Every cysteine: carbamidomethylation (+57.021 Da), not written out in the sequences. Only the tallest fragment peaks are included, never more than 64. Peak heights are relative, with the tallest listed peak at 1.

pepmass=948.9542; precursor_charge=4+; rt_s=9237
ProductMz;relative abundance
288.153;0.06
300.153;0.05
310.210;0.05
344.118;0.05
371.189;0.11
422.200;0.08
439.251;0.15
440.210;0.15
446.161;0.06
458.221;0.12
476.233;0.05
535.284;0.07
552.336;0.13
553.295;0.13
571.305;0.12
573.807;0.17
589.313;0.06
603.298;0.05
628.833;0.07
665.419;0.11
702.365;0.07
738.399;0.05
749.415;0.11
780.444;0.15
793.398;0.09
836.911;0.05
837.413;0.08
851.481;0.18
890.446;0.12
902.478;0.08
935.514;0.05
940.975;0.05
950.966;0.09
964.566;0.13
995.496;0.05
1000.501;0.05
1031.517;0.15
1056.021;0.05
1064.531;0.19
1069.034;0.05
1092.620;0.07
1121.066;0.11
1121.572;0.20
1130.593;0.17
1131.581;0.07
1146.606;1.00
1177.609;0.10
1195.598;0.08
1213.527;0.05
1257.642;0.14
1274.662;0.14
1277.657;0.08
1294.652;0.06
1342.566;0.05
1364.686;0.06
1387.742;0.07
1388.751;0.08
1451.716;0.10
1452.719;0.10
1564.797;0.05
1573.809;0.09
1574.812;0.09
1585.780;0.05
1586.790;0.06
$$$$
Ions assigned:
ion	m/z
y4+	603.30
y5+	702.37
y15++	890.45
y7+	902.48
y17-NH3++	995.50
y8+	1031.52
y9+	1130.59
b11+	1213.53
y10+	1277.66
b12+	1342.57
y11+	1364.69
y12+	1451.72
y12+ isotope	1452.72
y13+	1564.80
y27-H2O++	1585.78
Putative peptide: EMAEGSMHNLLETDVEQVSQLSSFVESLVQYHR
Confidence in the match: 0.90
Modifications: none
Elemental formula: C162H254N44O57S2
Calculated mass: 3791.7771 Da
Mass error: +2.8 ppm
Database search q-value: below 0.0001
Protein: Endophilin-A (SH3GL1, A0A671WZX0)
Neutral mass: 3791.788 Da

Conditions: The sample was taken from Sparus aurata. Sample conditions: material: skin mucus; treatment: hypoxia. Protein digestion was performed with trypsin. Measured on Q Exactive.